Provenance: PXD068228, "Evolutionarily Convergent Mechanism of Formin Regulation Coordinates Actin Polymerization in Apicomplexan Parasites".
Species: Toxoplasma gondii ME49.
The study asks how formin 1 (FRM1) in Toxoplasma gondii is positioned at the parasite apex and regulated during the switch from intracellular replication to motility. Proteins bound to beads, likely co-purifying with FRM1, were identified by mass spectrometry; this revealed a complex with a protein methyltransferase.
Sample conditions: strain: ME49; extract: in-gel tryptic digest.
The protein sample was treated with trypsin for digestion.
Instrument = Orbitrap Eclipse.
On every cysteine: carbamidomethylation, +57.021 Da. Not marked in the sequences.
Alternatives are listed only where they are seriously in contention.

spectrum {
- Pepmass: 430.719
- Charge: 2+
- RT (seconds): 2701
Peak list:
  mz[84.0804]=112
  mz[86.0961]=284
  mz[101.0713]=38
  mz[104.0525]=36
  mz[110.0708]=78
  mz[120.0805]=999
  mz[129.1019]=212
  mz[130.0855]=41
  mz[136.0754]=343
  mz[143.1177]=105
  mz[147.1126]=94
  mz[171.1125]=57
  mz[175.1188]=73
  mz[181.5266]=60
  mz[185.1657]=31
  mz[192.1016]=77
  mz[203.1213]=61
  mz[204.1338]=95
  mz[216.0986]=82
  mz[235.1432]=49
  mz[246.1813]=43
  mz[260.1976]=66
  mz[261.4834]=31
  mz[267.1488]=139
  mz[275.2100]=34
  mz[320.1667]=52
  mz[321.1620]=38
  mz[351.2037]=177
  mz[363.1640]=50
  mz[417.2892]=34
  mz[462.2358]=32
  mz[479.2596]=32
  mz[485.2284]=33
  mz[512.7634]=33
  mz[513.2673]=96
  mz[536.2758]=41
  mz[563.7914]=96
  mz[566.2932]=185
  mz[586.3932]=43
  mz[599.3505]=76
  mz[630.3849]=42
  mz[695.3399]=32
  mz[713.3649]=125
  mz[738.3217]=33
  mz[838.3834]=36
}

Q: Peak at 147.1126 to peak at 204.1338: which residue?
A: For a gap of 57.0212, the match is glycine (G), with residue mass 57.0215.

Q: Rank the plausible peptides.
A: FFSQFGK (confident)

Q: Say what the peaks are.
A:
- immonium F, 120.0805
- y1-H2O, 129.1019
- y5, 566.2932
- y3, 351.2037
- a2, 267.1488
- y6, 713.3649
- immonium K-NH3, 84.0804
- y2, 204.1338
- y1, 147.1126
- int. SQ, 216.0986
- int. FSQ, 363.1640
- y1-NH3, 130.0855
- immonium Q, 101.0713
- y4, 479.2596
- y4-NH3, 462.2358

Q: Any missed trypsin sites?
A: No, none.

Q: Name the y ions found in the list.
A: y1, y2, y3, y4, y5 and y6.

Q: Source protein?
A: RNA recognition motif-containing protein (TGME49_215400, S8EZB3), residues 154 to 160.